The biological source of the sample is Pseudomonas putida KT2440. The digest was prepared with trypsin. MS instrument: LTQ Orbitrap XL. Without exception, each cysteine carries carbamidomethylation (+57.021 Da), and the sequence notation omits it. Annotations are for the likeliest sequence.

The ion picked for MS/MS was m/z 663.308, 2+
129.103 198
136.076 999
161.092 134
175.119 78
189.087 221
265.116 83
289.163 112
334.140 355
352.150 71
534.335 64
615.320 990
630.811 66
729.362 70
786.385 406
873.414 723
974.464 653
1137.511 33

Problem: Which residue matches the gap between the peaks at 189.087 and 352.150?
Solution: The difference is 163.063, which corresponds to tyrosine (Y), residue mass 163.063.

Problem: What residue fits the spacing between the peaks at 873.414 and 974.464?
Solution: That is a gap of 101.050, so it matches threonine (T) (residue mass 101.048).

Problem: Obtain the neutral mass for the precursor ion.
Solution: Evaluating 2 × (m/z − 1.00728) gives 1324.601 Da.

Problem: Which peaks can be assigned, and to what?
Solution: [(175.119, "y1"), (289.163, "y2"), (615.320, "y5"), (729.362, "y6"), (786.385, "y7"), (873.414, "y8"), (974.464, "y9"), (189.087, "b2"), (352.150, "b3"), (334.140, "b3-H2O"), (161.092, "a2"), (265.116, "internal-YT"), (136.076, "imm Y")]

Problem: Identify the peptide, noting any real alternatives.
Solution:
- TSYTSGNPTQNR: 99%

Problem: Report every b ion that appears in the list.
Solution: b2 and b3.